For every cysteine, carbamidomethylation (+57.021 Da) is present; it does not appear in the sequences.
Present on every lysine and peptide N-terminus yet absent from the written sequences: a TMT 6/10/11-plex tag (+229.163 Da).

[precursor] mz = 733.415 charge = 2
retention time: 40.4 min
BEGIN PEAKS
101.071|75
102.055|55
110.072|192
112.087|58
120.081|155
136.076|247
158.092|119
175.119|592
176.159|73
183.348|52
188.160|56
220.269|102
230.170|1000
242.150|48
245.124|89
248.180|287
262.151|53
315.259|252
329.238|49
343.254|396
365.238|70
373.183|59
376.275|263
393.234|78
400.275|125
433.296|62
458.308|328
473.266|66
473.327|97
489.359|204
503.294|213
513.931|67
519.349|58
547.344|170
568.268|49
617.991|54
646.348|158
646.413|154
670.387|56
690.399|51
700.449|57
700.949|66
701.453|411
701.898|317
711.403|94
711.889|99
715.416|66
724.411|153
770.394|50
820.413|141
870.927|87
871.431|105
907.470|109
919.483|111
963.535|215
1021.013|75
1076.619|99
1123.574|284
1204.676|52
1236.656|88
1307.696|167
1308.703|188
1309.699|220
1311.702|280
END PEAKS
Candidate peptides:
- LGFVSTELQSR (prob. 99%)
Modified residues: only the fixed ones; Molecular formula: C62[13C]4H109N16[15N]O20; Explained intensity: 47%; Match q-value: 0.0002; Measured neutral mass: 1464.815 Da; Order not fixed by the main ion series: S5-E7
What each peak is: y1 at 175.119; y2 at 262.151; y4 at 503.294; y7 at 820.413; y8 at 919.483; y10 at 1123.574; b1 at 343.254; b2 at 400.275; b3 at 547.344; b4 at 646.413; b7 at 963.535; b8 at 1076.619; b9 at 1204.676; y1-NH3 at 158.092; y2-NH3 at 245.124; y3-NH3 at 373.183; a1 at 315.259; a3 at 519.349; parent-H2O 2+ at 724.411; Imm-Q at 101.071; Imm-E at 102.055; Imm-R-NH3 at 112.087; Imm-F at 120.081; cleaved tag at 230.170

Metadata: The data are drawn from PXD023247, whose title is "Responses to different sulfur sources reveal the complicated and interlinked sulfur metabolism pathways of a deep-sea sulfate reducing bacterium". Species sampled: Oceanidesulfovibrio marinus. Sample details: run type: fraction series; strain: CS1; material: cells. Digest: trypsin. Which instrument and fragmentation? Q Exactive Plus and HCD.